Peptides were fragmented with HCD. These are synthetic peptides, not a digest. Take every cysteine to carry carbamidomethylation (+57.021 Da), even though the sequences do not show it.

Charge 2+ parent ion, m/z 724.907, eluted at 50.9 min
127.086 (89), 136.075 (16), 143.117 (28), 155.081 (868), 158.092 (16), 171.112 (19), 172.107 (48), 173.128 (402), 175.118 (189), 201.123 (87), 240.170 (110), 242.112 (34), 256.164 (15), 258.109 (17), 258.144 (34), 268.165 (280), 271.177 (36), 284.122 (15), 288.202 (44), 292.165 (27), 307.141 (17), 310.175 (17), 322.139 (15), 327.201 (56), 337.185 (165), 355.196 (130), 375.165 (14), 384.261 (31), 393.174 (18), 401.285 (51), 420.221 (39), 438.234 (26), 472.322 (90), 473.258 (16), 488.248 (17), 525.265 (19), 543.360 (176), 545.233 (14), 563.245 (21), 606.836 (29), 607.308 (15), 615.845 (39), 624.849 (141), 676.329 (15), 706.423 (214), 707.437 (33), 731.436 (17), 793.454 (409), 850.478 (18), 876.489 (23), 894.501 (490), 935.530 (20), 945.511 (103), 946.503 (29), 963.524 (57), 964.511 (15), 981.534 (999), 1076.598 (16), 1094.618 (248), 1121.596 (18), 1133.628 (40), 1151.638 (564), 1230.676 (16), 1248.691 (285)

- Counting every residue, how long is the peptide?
  Its length is 14 residues.

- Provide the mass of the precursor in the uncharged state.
  The neutral mass is 1447.799 Da, from (m/z − 1.00728) × 2.

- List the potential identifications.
  SLPGLSTSYAALLR - confident

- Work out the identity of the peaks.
  y1 = 175.118, y2 = 288.202, y3 = 401.285, y4 = 472.322, y5 = 543.360, y6 = 706.423, y7 = 793.454, y8 = 894.501, y9 = 981.534, y10 = 1094.618, y11 = 1151.638, y12 = 1248.691, y12^2 = 624.849, b2 = 201.123, b4 = 355.196, y1-NH3 = 158.092, y2-NH3 = 271.177, y3-NH3 = 384.261, y8-H2O = 876.489, y9-H2O = 963.524, y9-NH3 = 964.511, y10-H2O = 1076.598, y11-H2O = 1133.628, y12-H2O = 1230.676, y12-H2O^2 = 615.845, b4-H2O = 337.185, a2 = 173.128, a4 = 327.201, PG-CO internal = 127.086, GL-CO internal = 143.117, PG internal = 155.081, GL internal = 171.112, AAL internal = 256.164, GLS internal = 258.144, LPG internal = 268.165, SYA internal = 322.139, SYAA internal = 393.174, imm Y = 136.075

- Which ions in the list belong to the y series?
  y1, y2, y3, y4, y5, y6, y7, y8, y9, y10, y11 and y12.

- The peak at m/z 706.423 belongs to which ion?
  m/z: 706.423 | Ion: y6 | Description: the last 6 residues (YAALLR), charge 1+

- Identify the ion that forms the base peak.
  The ion y9 gives the peak at m/z 981.534; it corresponds to the last 9 residues (STSYAALLR), charge 1+.

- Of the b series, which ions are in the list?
  b2 and b4.